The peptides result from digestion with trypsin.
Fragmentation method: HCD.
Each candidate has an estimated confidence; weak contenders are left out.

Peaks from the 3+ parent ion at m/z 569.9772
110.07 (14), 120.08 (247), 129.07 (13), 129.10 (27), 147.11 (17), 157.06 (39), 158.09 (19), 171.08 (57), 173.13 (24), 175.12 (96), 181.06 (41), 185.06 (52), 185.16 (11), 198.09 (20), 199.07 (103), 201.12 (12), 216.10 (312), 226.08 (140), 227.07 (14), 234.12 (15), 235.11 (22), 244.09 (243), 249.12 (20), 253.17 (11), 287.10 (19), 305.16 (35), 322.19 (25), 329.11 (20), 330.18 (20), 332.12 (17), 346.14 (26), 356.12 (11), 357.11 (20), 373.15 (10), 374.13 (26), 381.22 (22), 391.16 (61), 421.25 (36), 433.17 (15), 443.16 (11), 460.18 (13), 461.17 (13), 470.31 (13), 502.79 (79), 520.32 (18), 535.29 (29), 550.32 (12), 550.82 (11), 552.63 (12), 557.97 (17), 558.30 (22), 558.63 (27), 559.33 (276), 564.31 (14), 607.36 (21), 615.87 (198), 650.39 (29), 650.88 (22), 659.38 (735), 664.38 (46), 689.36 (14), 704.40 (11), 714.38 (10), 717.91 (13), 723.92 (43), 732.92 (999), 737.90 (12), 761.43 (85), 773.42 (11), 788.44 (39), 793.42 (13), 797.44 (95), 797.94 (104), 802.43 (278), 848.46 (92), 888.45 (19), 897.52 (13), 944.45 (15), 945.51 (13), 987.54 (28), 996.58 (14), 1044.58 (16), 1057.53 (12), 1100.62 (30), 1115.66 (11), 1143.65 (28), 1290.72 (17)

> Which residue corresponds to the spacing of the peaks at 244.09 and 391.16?
The distance between the peaks is 147.07, which fits the residue mass of phenylalanine (F), 147.07.

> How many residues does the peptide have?
Its length is 15 residues.

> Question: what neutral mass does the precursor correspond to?
Mass (neutral) 1706.910 Da, computed as (m/z − 1.00728) × 3.

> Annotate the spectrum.
120.08 → imm F
158.09 → y1-NH3+
173.13 → int(SI-CO)
175.12 → y1+
201.12 → int(SI)
216.10 → a2+
226.08 → b2-H2O+
227.07 → b2-NH3+
235.11 → int(FS)
244.09 → b2+
305.16 → y2-NH3+
322.19 → y2+
373.15 → b3-H2O+
374.13 → b3-NH3+
381.22 → y7++
391.16 → b3+
421.25 → y3+
460.18 → b4-H2O+
461.17 → b4-NH3+
470.31 → int(SILR)
502.79 → y9++
520.32 → y4+
550.32 → y10-H2O++
550.82 → y10-NH3++
559.33 → y10++
564.31 → precursor-NH3+++
607.36 → y5+
615.87 → y11++
650.39 → y12-H2O++
650.88 → y12-NH3++
659.38 → y12++
664.38 → y6+
723.92 → y13-H2O++
732.92 → y13++
761.43 → y7+
788.44 → y14-H2O++
797.44 → y14++
797.94 → y14++ 13C
848.46 → y8+
987.54 → y9-NH3+
1100.62 → y10-NH3+

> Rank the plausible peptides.
#1 NEFSILRSPGSVVFR (very strong)

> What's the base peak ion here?
m/z 732.92 = y13++; the last 13 residues (FSILRSPGSVVFR), charge 2+.

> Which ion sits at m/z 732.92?
Ion y13++ is the peak at m/z 732.92: the last 13 residues (FSILRSPGSVVFR), charge 2+.

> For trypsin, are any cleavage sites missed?
n = 1; after R7.